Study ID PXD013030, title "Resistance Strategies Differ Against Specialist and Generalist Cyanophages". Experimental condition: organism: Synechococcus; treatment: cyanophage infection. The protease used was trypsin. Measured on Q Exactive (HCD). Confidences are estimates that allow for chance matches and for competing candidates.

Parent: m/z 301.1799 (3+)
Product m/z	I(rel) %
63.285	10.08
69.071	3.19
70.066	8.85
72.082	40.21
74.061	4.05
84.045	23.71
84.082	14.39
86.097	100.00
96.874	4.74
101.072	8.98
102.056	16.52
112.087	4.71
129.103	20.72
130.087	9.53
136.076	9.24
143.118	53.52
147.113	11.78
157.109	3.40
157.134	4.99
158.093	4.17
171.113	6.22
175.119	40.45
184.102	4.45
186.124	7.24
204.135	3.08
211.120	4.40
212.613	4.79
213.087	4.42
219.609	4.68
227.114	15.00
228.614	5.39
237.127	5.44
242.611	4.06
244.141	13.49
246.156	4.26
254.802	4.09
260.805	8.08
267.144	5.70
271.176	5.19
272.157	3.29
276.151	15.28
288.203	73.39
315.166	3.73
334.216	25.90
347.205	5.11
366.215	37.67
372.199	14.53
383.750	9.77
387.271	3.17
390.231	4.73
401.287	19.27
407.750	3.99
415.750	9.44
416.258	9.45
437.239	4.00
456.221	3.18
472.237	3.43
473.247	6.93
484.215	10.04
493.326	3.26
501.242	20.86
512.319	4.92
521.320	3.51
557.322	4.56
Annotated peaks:
mz,ion
86.097,L/I immonium
288.203,y(2)
175.119,y(1)
84.045,E-H2O immonium
501.242,b(4)
401.287,y(3)
102.056,E immonium
227.114,b(2)-NH3
372.199,b(3)
244.141,b(2)
484.215,b(4)-NH3
101.072,Q immonium
473.247,a(4)
271.176,y(2)-NH3
512.319,y(4)-H2O
112.087,R-NH3 immonium
158.093,y(1)-NH3
242.611,b(4)-NH3++
407.750,y(6)++
157.109,y(1)-H2O
Candidates, best first: {"SRQELLR": 0.99}
PTMs: none | Formula: C37H68N14O12 | Monoisotopic mass: 900.5141 Da | Error: +4.2 ppm | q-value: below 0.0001 | Precursor neutral mass: 900.518 Da